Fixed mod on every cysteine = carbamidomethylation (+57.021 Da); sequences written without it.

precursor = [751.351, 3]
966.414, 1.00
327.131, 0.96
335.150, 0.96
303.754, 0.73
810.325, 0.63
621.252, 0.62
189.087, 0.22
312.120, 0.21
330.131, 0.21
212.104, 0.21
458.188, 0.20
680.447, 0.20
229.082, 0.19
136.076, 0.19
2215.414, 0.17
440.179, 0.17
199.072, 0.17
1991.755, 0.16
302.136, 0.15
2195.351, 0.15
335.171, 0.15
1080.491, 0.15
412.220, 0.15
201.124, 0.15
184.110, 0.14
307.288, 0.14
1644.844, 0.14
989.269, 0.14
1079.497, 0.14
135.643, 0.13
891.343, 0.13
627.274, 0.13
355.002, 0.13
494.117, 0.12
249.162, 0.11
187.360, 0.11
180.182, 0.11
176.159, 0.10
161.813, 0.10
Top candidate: (+42.01)-ADTQYILPNDIGVSCLDCR
Assignment confidence: high, 90%
Chemical formula: C94H150N26O34S2 | Calculated mass: 2251.0249 Da | Backbone bonds with an ion: 8 of 18 | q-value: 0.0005 | Neutral mass: 2251.031 Da
Identified fragments: y2 = 335.150, y6 = 810.325, y8 = 966.414, y9 = 1079.497, b2 = 229.082, b3 = 330.131, b4 = 458.188, b5 = 621.252, b3-H2O = 312.120, b4-H2O = 440.179, a3 = 302.136, int. PN-CO = 184.110, int. PN = 212.104, int. PND = 327.131, immonium Y = 136.076, y9+i = 1080.491

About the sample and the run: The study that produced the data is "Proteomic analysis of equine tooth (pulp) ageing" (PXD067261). Biological source: Equus caballus. Recorded for this sample: material: dental pulp of cheek tooth; extract: guanidine hydrochloride extract. Digestion of the proteins employed trypsin. MS/MS acquired on Q Exactive HF.